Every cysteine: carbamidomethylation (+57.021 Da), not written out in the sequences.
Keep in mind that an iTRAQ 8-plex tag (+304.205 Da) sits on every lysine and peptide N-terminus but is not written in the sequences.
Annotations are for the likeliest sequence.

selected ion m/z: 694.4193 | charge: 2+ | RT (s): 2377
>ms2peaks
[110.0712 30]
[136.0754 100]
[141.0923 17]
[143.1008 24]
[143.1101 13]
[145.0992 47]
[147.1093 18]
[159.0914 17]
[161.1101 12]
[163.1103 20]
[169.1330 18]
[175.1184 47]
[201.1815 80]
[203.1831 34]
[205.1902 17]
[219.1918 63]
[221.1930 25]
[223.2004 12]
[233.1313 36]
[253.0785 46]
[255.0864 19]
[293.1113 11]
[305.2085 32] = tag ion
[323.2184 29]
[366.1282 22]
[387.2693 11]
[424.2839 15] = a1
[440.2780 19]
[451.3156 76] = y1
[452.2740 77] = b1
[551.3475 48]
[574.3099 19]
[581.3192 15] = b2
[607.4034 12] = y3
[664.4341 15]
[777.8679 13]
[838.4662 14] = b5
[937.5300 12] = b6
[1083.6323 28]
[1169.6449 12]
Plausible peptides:
1. FESLGVK, 98%
Chemical formula: C50[13C]14H106N14[15N]2O17; Precursor mass error: -6.6 ppm; Bonds covered: 5 of 6; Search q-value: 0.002; Organism: Penaeus vannamei

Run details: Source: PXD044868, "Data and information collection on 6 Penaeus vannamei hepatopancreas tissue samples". Biological source: Penaeus vannamei. Conditions of this sample: material: hepatopancreas; treatment: white spot syndrome virus infection; time: 12 h post infection. The sample was digested using trypsin. These spectra were measured on Q Exactive HF.